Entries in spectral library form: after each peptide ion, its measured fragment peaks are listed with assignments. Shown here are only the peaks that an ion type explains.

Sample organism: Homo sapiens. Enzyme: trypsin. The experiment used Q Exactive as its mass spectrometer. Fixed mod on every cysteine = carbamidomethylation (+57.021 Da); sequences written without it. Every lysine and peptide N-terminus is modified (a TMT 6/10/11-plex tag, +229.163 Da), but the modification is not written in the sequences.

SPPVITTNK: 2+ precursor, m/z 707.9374
1) 167.118,2.9 int(PP-CO)
2) 169.133,10.2 int(PV-CO)
3) 195.113,4.6 int(PP)
4) 197.128,14.6 int(PV)
5) 215.139,1.0 int(IT)
6) 230.170,100.0 intact tag
7) 289.207,32.3 a1
8) 294.181,18.3 int(PPV)
9) 310.212,3.8 int(PVI)
10) 317.202,42.4 b1
11) 376.276,17.8 y1
12) 407.265,14.1 int(PPVI)
13) 411.261,1.4 int(PVIT)
14) 414.255,2.6 b2
15) 473.292,2.2 y2-NH3
16) 483.311,1.4 a3
17) 490.318,15.1 y2
18) 501.313,2.7 y7(2+)
19) 508.312,4.6 int(PPVIT)
20) 511.307,1.1 b3
21) 582.381,9.0 a4
22) 591.366,23.1 y3
23) 609.363,1.9 int(PPVITT)
24) 610.376,13.6 b4
25) 674.401,2.1 y4-H2O
26) 695.466,3.3 a5
27) 723.461,6.6 b5
28) 787.486,1.6 y5-H2O
29) 805.498,28.5 y5
30) 824.508,3.6 b6
31) 904.566,8.7 y6
32) 925.547,1.1 b7
33) 983.609,1.1 y7-H2O
34) 1001.620,19.0 y7
35) 1080.661,2.8 y8-H2O
36) 1098.672,42.8 y8
Conf.: 0.99

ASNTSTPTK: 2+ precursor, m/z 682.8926
1) 230.170,100.0 intact tag
2) 273.213,15.3 a1
3) 301.207,13.6 b1
4) 360.244,5.0 a2
5) 376.276,39.2 y1
6) 388.239,8.7 b2
7) 477.324,4.2 y2
8) 502.283,14.4 b3
9) 574.378,37.9 y3
10) 575.336,9.5 a4
11) 603.329,8.2 b4
12) 662.369,8.3 a5
13) 675.428,9.0 y4
14) 690.364,21.5 b5
15) 762.457,5.5 y5
16) 763.416,11.6 a6
17) 773.399,6.6 b6-H2O
18) 791.416,10.2 b6
Conf.: 0.99

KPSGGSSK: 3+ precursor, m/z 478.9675
1) 230.170,100.0 intact tag
2) 304.180,1.3 y4(2+)
3) 376.275,9.0 y1
4) 424.737,2.3 y7(2+)
5) 463.308,7.3 y2
6) 486.797,3.0 b6(2+)
7) 550.339,4.2 y3
8) 559.433,50.1 a1
9) 587.428,26.4 b1
10) 607.361,6.1 y4
11) 664.383,14.4 y5
12) 733.398,1.2 y6-H2O
13) 743.518,3.4 a3
14) 751.414,15.5 y6
15) 771.514,2.7 b3
16) 828.534,2.5 b4
17) 830.458,5.1 y7-H2O
18) 848.468,75.2 y7
19) 885.557,3.5 b5
20) 944.593,5.6 a6
21) 972.587,1.6 b6
22) 1031.624,3.3 a7
23) 1059.617,2.5 b7
Conf.: 0.99

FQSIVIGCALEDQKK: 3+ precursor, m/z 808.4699
1) 101.071,5.2 Q immonium
2) 120.081,9.8 F immonium
3) 133.043,3.9 C(cam) immonium
4) 198.087,5.6 int(QS-H2O)
5) 201.123,5.0 int(SI)
6) 216.098,3.8 int(QS)
7) 218.059,1.9 int(GC)
8) 230.170,100.0 intact tag
9) 289.097,3.8 int(GCA)
10) 300.192,3.4 int(SIV)
11) 311.171,6.6 int(QSI-H2O)
12) 329.182,5.0 int(QSI)
13) 349.244,17.3 a1
14) 376.276,19.1 y1
15) 377.238,21.4 b1
16) 477.302,8.4 a2
17) 486.324,2.5 int(QK)
18) 488.813,3.7 y4(2+)
19) 505.297,23.5 b2
20) 564.335,13.8 a3
21) 574.319,7.9 b3-H2O
22) 592.329,43.6 b3
23) 677.417,16.1 a4
24) 687.401,7.3 b4-H2O
25) 705.413,47.2 b4
26) 733.533,6.0 y2
27) 776.483,4.9 a5
28) 804.481,41.5 b5
29) 810.464,3.4 y10(2+)
30) 844.566,3.6 y3-NH3
31) 859.998,1.9 y11(2+)
32) 861.593,26.0 y3
33) 889.571,2.1 a6
34) 917.566,11.5 b6
35) 974.587,6.0 b7
36) 976.619,8.6 y4
37) 1105.660,4.4 y5
38) 1205.653,4.3 b9
39) 1218.743,4.5 y6
40) 1289.783,2.6 y7
41) 1449.810,2.0 y8
42) 1506.829,5.5 y9
43) 1619.918,3.6 y10
44) 1718.996,2.0 y11
Conf.: 0.99

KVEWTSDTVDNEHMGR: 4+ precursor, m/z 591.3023
1) 102.055,8.6 E immonium
2) 110.072,63.6 H immonium
3) 159.092,13.5 W immonium
4) 173.129,21.1 int(TV-CO)
5) 175.119,14.8 y1
6) 185.053,2.3 int(SD-H2O)
7) 189.087,2.6 int(TS)
8) 201.123,5.8 int(TV)
9) 203.066,1.9 int(SD)
10) 215.115,3.3 y2-NH3
11) 230.076,2.6 int(DN)
12) 230.170,39.6 intact tag
13) 232.140,17.4 y2
14) 249.098,6.5 int(EH-H2O)
15) 267.110,2.1 int(EH)
16) 269.107,8.2 int(HM)
17) 294.217,6.0 b1(2+)
18) 306.140,2.5 y5-H2O(2+)
19) 343.751,6.0 b2(2+)
20) 346.156,3.2 y3-NH3
21) 363.142,2.9 int(NEH-H2O)
22) 363.181,40.6 y3
23) 372.166,2.5 y6(2+)
24) 381.154,1.8 int(NEH)
25) 421.160,1.6 y7-NH3(2+)
26) 483.215,2.5 y4-NH3
27) 496.179,3.5 int(DNEH)
28) 500.241,45.3 y4
29) 542.833,6.3 b5-H2O(2+)
30) 587.430,2.0 b1
31) 611.274,6.2 y5-H2O
32) 629.279,7.7 y5
33) 726.298,2.8 y6-NH3
34) 743.323,18.6 y6
35) 815.542,52.2 b3
36) 840.345,2.1 y7-H2O
37) 841.329,8.9 y7-NH3
38) 858.357,26.9 y7
39) 957.426,2.8 y8
40) 973.624,15.8 a4
41) 1001.617,20.8 b4
42) 1074.674,6.7 a5
43) 1102.665,21.0 b5
44) 1171.690,8.4 b6-H2O
45) 1189.697,15.3 b6
46) 1286.709,2.4 b7-H2O
47) 1304.725,100.0 b7
48) 1377.779,8.9 a8
49) 1387.762,21.5 b8-H2O
50) 1405.777,23.9 b8
51) 1619.866,9.5 b10
Conf.: 0.99

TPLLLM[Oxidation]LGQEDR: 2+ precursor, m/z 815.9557
1) 101.071,3.4 Q immonium
2) 112.087,4.5 R-NH3 immonium
3) 158.093,8.2 y1-NH3
4) 175.119,28.2 y1
5) 230.170,100.0 intact tag
6) 273.120,4.0 y2-NH3
7) 290.146,11.7 y2
8) 303.223,33.7 a1
9) 324.228,20.4 int(PLL)
10) 331.218,36.1 b1
11) 513.361,7.0 a3
12) 541.356,22.9 b3
13) 604.272,5.9 y5
14) 626.444,5.7 a4
15) 654.441,20.0 b4
16) 700.329,3.9 y6-NH3
17) 717.354,7.6 y6
18) 767.525,12.6 b5
19) 783.960,20.0 prec-CH4SO(2+)
20) 800.394,13.9 y7-CH4SO
21) 850.561,7.2 b6-CH4SO
22) 913.477,13.0 y8-CH4SO
23) 1139.646,5.6 y10-CH4SO
24) 1236.704,51.7 y11-CH4SO
Conf.: 0.99